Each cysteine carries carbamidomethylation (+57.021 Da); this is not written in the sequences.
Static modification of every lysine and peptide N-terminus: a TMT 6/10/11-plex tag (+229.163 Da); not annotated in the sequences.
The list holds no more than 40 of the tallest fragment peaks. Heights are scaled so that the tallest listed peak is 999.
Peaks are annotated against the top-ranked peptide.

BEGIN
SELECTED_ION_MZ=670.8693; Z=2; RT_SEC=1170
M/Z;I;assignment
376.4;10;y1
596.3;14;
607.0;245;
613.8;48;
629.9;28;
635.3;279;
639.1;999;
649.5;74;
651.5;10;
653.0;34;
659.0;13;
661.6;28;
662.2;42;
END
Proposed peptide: M[+15.9949]IEM[+15.9949]QAK (60%)
Precursor neutral mass: 1339.724 Da

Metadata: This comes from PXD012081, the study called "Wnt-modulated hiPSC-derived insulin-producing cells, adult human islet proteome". The sample was obtained from Homo sapiens. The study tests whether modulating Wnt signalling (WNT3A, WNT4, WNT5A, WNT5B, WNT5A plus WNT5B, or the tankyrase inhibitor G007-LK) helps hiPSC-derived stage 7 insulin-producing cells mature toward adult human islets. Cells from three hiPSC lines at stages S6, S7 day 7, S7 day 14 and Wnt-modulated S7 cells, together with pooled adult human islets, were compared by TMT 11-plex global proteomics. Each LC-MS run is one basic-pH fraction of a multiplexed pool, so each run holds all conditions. Experimental condition: run type: fraction series; material: hiPSC-derived pancreatic endocrine cells and adult pancreatic islets (mixed in TMT pool); extract: basic pH reversed-phase peptide fraction. Cleaved with trypsin. Fragmentation was carried out by CID, with Orbitrap Fusion as the instrument. Fragment m/z values are accurate only to about 0.5.